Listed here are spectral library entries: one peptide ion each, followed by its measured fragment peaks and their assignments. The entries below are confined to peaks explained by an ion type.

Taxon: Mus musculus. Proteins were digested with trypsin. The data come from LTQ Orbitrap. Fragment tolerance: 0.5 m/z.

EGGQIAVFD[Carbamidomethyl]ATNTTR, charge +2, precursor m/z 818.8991
354.1 12 b4-H2O+
372.1 4 b4+
457.4 5 a5+
467.2 17 b5-H2O+
485.4 8 b5+
491.3 11 y4+
492.2 4 y4+ isotope
538.3 30 b6-H2O+
556.3 11 b6+
592.4 15 y5+
593.3 4 y5+ isotope
637.4 16 b7-H2O+
655.4 21 b7+
656.4 8 b7+ isotope
663.4 10 y6+
774.5 3 a8+
785.5 5 b8-NH3+
802.5 16 b8+
803.7 10 b8+ isotope
835.5 34 y7+
836.5 14 y7+ isotope
964.6 5 y8-H2O+
974.6 6 b9+
982.6 100 y8+
983.5 45 y8+ isotope
1045.6 5 b10+
1081.6 45 y9+
1082.6 29 y9+ isotope
1152.6 51 y10+
1153.6 30 y10+ isotope
1265.8 7 y11+
1266.7 6 y11+ isotope
1343.7 3 b13-H2O+
Match confidence: strong